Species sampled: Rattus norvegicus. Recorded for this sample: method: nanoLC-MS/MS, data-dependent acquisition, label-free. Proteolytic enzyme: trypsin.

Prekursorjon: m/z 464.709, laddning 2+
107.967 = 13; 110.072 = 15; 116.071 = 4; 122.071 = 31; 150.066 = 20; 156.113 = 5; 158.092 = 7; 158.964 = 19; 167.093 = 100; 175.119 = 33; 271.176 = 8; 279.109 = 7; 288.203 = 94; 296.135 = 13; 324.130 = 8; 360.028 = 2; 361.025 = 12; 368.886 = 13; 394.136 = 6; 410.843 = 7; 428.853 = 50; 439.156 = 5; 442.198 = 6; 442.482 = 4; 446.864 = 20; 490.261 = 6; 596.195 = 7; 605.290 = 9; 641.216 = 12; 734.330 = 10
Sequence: (+57.02)-HEDSDIR
Assignment confidence: about even
Alternative assignments: H(+57.02)EDSDIR (less likely)
Too few site-determining ions to place the modification firmly.
Taxon: Rattus norvegicus
Ion assignments under the best match: a(1) = 167.093, y(2) = 288.203, y(1) = 175.119, immonium H = 110.072, a(2) = 296.135, b(5) = 641.216, y(6) = 734.330, y(5) = 605.290, b(2) = 324.130, y(2)-NH3 = 271.176, y(1)-NH3 = 158.092, y(4) = 490.261, b(3) = 439.156